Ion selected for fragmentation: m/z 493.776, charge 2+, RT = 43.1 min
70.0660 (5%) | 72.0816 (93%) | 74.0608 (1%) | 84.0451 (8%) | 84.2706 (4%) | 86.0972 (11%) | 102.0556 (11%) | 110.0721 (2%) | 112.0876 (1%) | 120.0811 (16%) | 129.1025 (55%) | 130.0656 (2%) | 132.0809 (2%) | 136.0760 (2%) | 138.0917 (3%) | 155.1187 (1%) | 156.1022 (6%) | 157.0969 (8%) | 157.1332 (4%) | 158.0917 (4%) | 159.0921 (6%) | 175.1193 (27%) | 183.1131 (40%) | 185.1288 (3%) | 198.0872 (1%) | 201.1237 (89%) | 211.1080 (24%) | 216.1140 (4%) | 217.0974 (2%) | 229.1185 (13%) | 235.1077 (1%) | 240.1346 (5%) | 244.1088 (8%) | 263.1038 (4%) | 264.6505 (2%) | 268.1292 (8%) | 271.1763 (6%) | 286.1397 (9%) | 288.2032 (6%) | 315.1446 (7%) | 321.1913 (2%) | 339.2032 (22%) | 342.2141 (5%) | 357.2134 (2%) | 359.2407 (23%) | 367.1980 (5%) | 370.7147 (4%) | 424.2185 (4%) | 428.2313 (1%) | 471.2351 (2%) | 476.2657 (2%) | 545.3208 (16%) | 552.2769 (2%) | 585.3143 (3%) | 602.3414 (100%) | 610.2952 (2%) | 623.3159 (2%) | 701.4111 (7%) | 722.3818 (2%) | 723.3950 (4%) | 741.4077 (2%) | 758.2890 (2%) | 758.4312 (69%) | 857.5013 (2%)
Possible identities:
1. EVGVGWAIR - 99%
PTMs: none
Elemental formula: C45H71N13O12
Theoretical neutral mass: 985.5345 Da
Bonds covered: 8 of 8
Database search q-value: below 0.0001
Order taken from the database: none
Peak identities: 72.0816 -> imm V, 84.0451 -> imm E-H2O, 86.0972 -> imm L/I, 102.0556 -> a1, 112.0876 -> imm R-NH3, 129.1025 -> internal VG-CO, 157.0969 -> internal VG, 157.1332 -> internal AI-CO, 158.0917 -> y1-NH3, 159.0921 -> imm W, 175.1193 -> y1, 185.1288 -> internal AI, 201.1237 -> a2, 211.1080 -> b2-H2O, 216.1140 -> internal GW-CO, 229.1185 -> b2, 244.1088 -> internal GW, 264.6505 -> y4-NH3++, 268.1292 -> b3-H2O, 271.1763 -> y2-NH3, 286.1397 -> b3, 288.2032 -> y2, 315.1446 -> internal GWA, 342.2141 -> y3-NH3, 359.2407 -> y3, 367.1980 -> b4-H2O, 424.2185 -> b5-H2O, 428.2313 -> internal GWAI, 545.3208 -> y4, 585.3143 -> y5-NH3, 602.3414 -> y5, 610.2952 -> b6-H2O, 701.4111 -> y6, 741.4077 -> y7-NH3, 758.4312 -> y7, 857.5013 -> y8

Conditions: The protease used was trypsin. The peptide ions were fragmented by HCD.